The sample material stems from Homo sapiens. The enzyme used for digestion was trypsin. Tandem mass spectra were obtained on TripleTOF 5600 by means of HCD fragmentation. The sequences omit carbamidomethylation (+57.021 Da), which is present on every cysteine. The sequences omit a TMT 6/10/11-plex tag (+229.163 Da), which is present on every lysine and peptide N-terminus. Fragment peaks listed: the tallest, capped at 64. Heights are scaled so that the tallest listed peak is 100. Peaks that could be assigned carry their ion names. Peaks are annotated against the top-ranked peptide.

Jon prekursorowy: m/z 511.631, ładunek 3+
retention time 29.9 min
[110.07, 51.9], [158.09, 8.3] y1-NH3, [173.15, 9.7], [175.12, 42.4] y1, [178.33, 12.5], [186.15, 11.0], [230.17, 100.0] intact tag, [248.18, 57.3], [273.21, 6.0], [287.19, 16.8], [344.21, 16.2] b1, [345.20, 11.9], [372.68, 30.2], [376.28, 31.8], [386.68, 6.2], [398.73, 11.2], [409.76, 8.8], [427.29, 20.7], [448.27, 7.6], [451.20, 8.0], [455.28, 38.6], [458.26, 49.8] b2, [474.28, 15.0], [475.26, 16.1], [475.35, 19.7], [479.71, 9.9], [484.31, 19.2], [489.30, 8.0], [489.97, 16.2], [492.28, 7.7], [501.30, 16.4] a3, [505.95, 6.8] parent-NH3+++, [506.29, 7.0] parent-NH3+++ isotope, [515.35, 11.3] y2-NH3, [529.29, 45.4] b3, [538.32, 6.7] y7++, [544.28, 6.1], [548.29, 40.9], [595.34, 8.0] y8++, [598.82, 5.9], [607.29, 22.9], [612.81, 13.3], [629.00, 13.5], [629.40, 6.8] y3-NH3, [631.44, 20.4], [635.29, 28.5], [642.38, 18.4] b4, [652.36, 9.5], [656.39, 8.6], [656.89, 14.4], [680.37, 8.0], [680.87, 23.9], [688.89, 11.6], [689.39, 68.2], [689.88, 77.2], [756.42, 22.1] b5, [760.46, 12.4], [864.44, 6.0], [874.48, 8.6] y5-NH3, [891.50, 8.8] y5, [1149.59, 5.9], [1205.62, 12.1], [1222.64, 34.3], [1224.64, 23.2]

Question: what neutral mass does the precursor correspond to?
Result 1531.871 Da; calc: (m/z − 1.00728) × 3.

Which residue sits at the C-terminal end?
That is arginine (R).

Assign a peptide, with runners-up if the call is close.
NNALNMNKR
P(correct): 99%

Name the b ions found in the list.
b1, b2, b3, b4 and b5.

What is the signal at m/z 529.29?
The identity of the m/z 529.29 peak is b3: the first 3 residues (NNA), charge 1+.